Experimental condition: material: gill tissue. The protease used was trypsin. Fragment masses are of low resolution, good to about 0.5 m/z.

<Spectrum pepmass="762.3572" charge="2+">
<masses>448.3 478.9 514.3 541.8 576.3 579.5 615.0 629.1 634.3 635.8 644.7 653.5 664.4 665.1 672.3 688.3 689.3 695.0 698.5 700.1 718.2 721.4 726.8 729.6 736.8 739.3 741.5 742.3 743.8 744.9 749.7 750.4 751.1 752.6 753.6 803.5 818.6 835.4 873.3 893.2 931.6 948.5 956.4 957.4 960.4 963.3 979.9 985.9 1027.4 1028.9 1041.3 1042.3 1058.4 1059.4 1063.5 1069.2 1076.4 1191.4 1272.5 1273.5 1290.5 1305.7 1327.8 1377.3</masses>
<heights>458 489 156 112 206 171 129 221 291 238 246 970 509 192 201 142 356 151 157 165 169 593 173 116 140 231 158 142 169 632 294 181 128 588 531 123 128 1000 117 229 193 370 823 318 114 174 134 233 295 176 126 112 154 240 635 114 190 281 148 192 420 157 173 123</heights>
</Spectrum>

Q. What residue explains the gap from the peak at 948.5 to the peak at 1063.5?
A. The distance between the peaks is 115.0, which fits the residue mass of aspartate (D), 115.0.

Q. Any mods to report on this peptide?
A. No reportable modification.

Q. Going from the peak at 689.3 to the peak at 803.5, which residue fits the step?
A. The interval measures 114.2 and matches asparagine (N), residue mass 114.0.

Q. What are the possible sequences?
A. AFNQDINSWDVSK
Certainty: 99%
Not ruled out: none found

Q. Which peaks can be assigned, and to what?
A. 835.4 y7; 653.5 y11++; 1063.5 y9; 721.4 y6; 448.3 y4; 1290.5 b11; 948.5 y8; 689.3 b6; 634.3 y5; 1191.4 b10 or y10; 1059.4 b9-NH3; 576.3 b5; 672.3 b6-NH3; 1273.5 b11-NH3; 1076.4 b9; 1305.7 y11; 1058.4 b9-H2O; 1272.5 b11-H2O; 803.5 b7; 873.3 b8-NH3

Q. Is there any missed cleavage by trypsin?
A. Zero.

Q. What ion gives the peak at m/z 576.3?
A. m/z 576.3 = b5; the first 5 residues (AFNQD), charge 1+.

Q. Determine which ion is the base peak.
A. It is y7 at m/z 835.4: the last 7 residues (NSWDVSK), charge 1+.

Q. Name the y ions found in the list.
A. y4, y5, y6, y7, y8, y9 and y11.